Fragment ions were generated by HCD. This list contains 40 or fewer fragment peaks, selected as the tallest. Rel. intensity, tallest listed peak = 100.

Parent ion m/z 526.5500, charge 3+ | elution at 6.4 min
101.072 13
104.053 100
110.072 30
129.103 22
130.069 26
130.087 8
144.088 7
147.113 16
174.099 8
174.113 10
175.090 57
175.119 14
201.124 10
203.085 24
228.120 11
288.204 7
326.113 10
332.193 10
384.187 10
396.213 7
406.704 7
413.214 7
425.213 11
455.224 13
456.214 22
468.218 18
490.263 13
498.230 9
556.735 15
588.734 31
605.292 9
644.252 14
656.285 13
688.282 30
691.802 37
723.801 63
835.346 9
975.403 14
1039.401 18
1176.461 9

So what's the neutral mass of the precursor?
1576.628 Da, obtained as 3 × (m/z − 1.00728).

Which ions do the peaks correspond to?
y1 +K at 147.113; y3 +GQ at 332.193; y5 +GT at 490.263; y6 +D at 605.292; y8 +DD at 835.346; y10 +GM(+15.99) at 1039.401; y11 +H at 1176.461; y11(2+) at 588.734; y13(2+) +AQ at 688.282; y14(2+) +A at 723.801; b2 +MA at 203.085; y1-H2O at 129.103; y1-NH3 at 130.087; y10-CH4SO at 975.403; y11-CH4SO(2+) at 556.735; y12-NH3(2+) at 644.252; y13-CH4SO(2+) at 656.285; y14-CH4SO(2+) at 691.802; a2 at 175.090; immonium Q at 101.072; immonium M at 104.053; immonium H at 110.072

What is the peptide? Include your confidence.
MAAQHGM(+15.99)DDDGTGQK
Match probability: 99%

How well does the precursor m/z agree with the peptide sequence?
By calculation the m/z is 526.5488, which means an error of +2.3 ppm.

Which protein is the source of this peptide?
Gelsolin (GSN, P06396), residues 433 to 447.